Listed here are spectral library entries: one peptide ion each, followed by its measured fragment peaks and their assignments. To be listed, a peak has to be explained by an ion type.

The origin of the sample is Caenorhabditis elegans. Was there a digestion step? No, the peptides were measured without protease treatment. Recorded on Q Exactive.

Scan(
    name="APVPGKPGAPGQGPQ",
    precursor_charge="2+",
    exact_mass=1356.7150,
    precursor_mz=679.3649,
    data=[(1090.559, 100, "y12"), (1073.527, 2, "y12-NH3"), (993.491, 3, "y11"), (808.386, 14, "y9"), (775.445, 3, "b9"), (635.332, 2, "y14-NH3++"), (595.313, 2, "y13++"), (583.275, 8, "y6"), (508.284, 3, "PGKPGA internal"), (301.147, 6, "y3"), (283.174, 6, "PGK internal"), (268.163, 10, "b3"), (244.126, 10, "y2"), (169.096, 17, "b2"), (155.080, 2, "PG internal"), (147.074, 2, "y1"), (141.101, 5, "a2"), (101.071, 1, "Q immonium")]
)
Confidence: near certain